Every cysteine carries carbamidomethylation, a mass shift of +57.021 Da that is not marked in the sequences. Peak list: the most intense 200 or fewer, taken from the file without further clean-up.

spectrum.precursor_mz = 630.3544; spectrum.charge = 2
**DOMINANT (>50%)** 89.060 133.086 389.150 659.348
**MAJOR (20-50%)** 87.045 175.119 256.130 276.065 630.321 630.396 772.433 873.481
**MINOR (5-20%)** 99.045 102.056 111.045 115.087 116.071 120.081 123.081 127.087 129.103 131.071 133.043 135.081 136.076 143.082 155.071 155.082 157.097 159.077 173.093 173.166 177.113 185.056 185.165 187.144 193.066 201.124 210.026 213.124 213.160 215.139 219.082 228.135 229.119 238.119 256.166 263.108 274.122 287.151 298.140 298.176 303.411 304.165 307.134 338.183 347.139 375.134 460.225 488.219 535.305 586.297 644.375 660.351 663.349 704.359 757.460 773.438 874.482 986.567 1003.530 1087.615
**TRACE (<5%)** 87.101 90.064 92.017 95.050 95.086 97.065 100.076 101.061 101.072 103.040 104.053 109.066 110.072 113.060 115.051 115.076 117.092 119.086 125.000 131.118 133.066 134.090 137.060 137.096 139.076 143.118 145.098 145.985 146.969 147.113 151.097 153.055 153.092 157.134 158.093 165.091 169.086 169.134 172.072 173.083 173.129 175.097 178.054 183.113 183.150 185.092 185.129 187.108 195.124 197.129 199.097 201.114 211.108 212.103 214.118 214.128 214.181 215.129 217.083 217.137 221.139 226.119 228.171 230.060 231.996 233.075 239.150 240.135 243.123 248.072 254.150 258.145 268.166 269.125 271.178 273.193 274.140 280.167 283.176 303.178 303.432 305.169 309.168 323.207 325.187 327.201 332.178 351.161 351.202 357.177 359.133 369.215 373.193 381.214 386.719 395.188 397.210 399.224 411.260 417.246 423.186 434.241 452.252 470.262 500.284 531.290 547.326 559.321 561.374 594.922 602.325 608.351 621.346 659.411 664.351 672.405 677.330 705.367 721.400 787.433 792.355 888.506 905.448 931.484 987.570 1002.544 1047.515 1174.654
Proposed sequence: ATTLTLGANLER, 99%
Mods: none; Monoisotopic mass: 1258.6881 Da; Share of listed intensity explained: 19%; Bonds covered: 10 of 11; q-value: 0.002; Protein match: Haemolysin-type calcium binding-related domain-containing protein (NITINOP_3209, A0A0S4KVM6); Order taken from the database: A1-T2
Peak assignments:
  102.056 E immonium
  145.098 a2
  155.082 b2-H2O
  158.093 y1-NH3
  173.093 b2
  175.119 y1
  256.130 b3-H2O
  274.140 b3
  304.165 y2
  305.169 y2 iso1
  357.177 internal NLE
  369.215 b4-H2O
  386.719 y7++
  417.246 y3
  470.262 b5-H2O
  531.290 y4
  535.305 y10-H2O++
  602.325 y5
  621.346 parent-H2O++
  659.348 y6
  660.351 y6 iso1
  772.433 y7
  773.438 y7 iso1
  873.481 y8
  874.482 y8 iso1
  986.567 y9
  987.570 y9 iso1
  1087.615 y10

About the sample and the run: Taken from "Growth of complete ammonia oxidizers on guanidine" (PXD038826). The sample was obtained from Candidatus Nitrospira inopinata. Digest: trypsin. Which instrument and fragmentation? Q Exactive HF and HCD.